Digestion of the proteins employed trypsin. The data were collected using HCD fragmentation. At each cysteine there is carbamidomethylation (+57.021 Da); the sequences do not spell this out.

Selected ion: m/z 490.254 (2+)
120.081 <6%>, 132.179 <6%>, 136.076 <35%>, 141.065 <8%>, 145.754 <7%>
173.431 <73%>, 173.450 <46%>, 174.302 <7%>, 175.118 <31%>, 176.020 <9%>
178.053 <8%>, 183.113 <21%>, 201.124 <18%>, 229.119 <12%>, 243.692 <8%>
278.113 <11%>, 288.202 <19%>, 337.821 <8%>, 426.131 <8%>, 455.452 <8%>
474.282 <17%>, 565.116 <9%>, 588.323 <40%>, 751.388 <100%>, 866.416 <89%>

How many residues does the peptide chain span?
Number of residues: 7.

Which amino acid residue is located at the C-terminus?
R = arginine.

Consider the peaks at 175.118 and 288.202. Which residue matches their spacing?
Taking the difference yields 113.084, in agreement with leucine or isoleucine (L/I), residue mass 113.084.

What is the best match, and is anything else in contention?
LDYNWLR
Probability correct: 0.99
Competing matches: -

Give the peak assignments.
751.388 [y5], 866.416 [y6], 588.323 [y4], 136.076 [immonium Y], 175.118 [y1], 288.202 [y2], 201.124 [a2], 474.282 [y3], 229.119 [b2], 278.113 [int(YN)]

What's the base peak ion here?
Identity of m/z 751.388: y5 - the last 5 residues (YNWLR), charge 1+.